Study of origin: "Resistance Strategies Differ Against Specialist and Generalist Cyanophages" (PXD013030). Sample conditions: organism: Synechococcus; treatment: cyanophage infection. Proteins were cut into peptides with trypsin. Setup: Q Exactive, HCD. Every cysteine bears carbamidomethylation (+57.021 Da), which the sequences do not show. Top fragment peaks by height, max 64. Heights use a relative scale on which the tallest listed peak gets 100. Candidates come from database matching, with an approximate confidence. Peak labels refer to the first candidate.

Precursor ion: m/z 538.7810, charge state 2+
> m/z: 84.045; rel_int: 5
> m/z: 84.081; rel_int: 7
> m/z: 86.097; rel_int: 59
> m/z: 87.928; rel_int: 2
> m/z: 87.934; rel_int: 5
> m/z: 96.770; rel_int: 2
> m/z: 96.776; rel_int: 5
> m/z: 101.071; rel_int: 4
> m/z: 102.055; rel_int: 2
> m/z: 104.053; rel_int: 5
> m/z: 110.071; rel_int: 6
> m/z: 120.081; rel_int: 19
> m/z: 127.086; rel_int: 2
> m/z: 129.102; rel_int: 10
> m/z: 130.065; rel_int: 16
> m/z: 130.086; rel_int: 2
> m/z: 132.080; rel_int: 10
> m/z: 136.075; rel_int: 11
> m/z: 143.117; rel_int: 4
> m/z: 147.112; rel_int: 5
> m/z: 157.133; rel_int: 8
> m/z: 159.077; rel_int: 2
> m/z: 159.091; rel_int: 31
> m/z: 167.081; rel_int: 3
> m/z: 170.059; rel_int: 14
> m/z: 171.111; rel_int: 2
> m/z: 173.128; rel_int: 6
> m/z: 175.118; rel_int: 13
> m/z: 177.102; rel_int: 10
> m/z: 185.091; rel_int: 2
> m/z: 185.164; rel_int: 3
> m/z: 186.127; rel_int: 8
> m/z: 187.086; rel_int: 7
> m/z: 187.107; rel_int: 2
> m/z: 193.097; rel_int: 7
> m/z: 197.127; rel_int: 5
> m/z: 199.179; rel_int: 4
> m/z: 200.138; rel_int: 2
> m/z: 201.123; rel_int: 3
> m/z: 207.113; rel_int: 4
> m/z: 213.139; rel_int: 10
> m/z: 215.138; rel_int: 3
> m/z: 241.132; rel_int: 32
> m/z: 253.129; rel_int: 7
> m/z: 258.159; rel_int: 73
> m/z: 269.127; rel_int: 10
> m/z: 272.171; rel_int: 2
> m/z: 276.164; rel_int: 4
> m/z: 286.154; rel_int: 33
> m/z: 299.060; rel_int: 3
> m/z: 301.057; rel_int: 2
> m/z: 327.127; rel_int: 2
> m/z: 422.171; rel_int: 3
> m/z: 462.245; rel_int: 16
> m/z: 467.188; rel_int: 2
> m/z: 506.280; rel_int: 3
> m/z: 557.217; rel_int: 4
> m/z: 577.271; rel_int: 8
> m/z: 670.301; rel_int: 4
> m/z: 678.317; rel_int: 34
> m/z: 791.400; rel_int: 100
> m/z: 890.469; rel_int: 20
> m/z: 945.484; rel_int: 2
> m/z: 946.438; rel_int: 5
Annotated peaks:
Imm-L/I	86.097
Imm-W	159.091
y1	175.118
int(IT-H2O)	197.127
int(IT)	215.138
a2	258.159
y2	276.164
b2	286.154
y3	462.245
y4	577.271
y5	678.317
y6	791.400
y7	890.469
Proposed sequence: WVITDWTR
How sure: high
Also possible: none found
Modified residues: none | Molecular formula: C51H73N13O13 | Calculated mass: 1075.5451 Da | Explained intensity: 57% | Bond coverage: 7 of 7 | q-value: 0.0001 | Stretches of unproven order: none